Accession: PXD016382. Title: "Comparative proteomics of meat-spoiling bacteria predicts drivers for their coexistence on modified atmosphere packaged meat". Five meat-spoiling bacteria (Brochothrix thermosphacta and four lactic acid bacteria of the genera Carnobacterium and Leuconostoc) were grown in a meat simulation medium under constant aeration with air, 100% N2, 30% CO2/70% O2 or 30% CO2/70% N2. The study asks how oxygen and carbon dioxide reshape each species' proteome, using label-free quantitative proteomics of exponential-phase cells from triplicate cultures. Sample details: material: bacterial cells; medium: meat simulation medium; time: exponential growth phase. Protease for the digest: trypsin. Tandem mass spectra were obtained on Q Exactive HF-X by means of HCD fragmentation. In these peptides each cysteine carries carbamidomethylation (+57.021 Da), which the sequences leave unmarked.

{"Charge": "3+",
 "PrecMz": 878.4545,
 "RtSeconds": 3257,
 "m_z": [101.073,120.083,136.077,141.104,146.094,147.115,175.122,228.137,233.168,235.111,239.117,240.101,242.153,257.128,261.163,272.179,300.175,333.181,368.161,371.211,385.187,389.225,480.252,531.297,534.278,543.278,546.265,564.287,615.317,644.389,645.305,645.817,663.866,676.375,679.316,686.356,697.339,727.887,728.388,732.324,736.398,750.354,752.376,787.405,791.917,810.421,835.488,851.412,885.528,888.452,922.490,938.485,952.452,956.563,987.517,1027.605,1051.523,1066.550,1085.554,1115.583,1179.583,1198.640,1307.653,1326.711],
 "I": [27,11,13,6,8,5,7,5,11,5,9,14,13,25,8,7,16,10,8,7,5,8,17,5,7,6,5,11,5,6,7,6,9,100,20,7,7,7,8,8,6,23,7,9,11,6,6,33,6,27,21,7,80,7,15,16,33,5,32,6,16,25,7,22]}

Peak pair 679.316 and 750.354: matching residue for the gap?
Peak-to-peak difference 71.038; matches alanine (A), residue mass 71.037.

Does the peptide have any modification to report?
Yes, it bears oxidation on M20.

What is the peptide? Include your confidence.
FLQPHEVAYLQQQVTTADEM(ox)LR (confident, 99%)

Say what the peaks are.
101.073 (immonium Q) | 120.083 (immonium F) | 136.077 (immonium Y) | 175.122 (y1+) | 228.137 (internal QV) | 233.168 (a2+) | 235.111 (internal AY) | 242.153 (internal LQ) | 257.128 (internal QQ) | 261.163 (b2+) | 371.211 (b3-H2O+) | 385.187 (internal QQQ) | 389.225 (b3+) | 534.278 (b9-H2O++) | 543.278 (b9++) | 564.287 (y4+) | 615.317 (y5-CH4SO+) | 645.817 (y11-NH3++) | 679.316 (y5+) | 686.356 (y6-CH4SO+) | 697.339 (internal PHEVAY) | 727.887 (b12++) | 728.388 (b12++ isotope) | 750.354 (y6+) | 752.376 (b6+) | 787.405 (y7-CH4SO+) | 791.917 (b13++) | 888.452 (y8-CH4SO+) | 922.490 (b8+) | 952.452 (y8+) | 987.517 (y9-CH4SO+) | 1051.523 (y9+) | 1085.554 (b9+) | 1115.583 (y10-CH4SO+) | 1179.583 (y10+) | 1198.640 (b10+) | 1307.653 (y11+) | 1326.711 (b11+)